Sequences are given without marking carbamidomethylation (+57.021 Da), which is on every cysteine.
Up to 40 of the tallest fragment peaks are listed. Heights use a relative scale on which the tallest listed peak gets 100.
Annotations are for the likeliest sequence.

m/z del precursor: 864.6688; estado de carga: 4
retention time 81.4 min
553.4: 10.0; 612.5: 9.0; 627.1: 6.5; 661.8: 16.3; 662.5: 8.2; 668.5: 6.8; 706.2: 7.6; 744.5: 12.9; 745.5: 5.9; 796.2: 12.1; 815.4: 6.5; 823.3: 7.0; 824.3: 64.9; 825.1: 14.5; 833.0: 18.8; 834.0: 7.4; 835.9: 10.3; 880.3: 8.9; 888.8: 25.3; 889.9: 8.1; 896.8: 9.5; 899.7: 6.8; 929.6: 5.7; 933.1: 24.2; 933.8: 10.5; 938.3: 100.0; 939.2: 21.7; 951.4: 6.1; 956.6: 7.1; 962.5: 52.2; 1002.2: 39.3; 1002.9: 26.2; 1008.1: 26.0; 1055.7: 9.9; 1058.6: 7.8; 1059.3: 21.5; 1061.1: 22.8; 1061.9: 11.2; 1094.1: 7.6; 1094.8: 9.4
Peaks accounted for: y7+ = 744.5, y15++ = 824.3, y16++ +E = 888.8, y17++ +V = 938.3, y18++ +K = 1002.2, y19++ +L = 1058.6, y19+++ = 706.2, y20++ +A = 1094.1, y23+++ +NGF = 835.9, b7+ = 880.3, b8+ +A = 951.4, b19++ = 1061.9, y7+ M+1 = 745.5
ID: QFCHSGYANGFALKVEPSQFGRDDTALNGIR, 90%
Mods: only the fixed ones
Formula: C151H227N45O47S
Share of listed intensity explained: 44%
Bonds covered: 10 of 30
Protein match: Vitelline membrane outer layer protein 1 (VMO1, P41366)
Protein positions: 44-74

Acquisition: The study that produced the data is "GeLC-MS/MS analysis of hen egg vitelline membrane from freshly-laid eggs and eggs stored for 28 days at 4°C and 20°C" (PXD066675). The origin of the sample is Gallus gallus. Conditions of this sample: strain: Lohmann Tradition laying hens; material: egg vitelline membrane; time: 28 days storage; treatment: storage at 4 °C. For digestion, trypsin was used. Measurements were performed with LTQ Orbitrap Velos as the instrument. MS2 resolution: low (0.5 m/z tolerance).